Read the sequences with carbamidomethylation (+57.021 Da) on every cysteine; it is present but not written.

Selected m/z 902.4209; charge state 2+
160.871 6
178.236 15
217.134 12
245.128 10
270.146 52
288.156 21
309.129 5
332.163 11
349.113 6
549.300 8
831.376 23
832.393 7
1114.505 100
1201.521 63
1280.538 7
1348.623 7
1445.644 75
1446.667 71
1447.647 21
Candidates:
  SSLAPFSPADYSGYWR, fairly high, 90%
PTMs: none
Molecular formula: C84H114N20O25
Mass error: +0.5 ppm
Intensity explained: 71%
Backbone bonds with an ion: 5 of 15
From protein: tRNA (uracil(54)-C(5))-methyltransferase (LOC113501986, A0A7E5WEK1)
Location: 279-294
Fragment annotation: 1114.505 [y9], 1445.644 [y12], 1201.521 [y10], 270.146 [b3-H2O], 831.376 [y6], 288.156 [b3], 217.134 [internal PF-CO], 332.163 [internal PFS], 245.128 [internal PF]

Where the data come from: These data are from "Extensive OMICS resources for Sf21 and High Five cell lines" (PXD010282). The study's record names Spodoptera frugiperda and Trichoplusia ni. Sample conditions: strain: High Five; material: cells; extract: tryptic peptides, high pH reversed-phase prefractionated; method: MaxQuant Andromeda peak list, HCD FTMS. Proteins were subjected to digestion with trypsin. Fragment m/z values are singly charged equivalents where a charge could be assigned, and as recorded otherwise.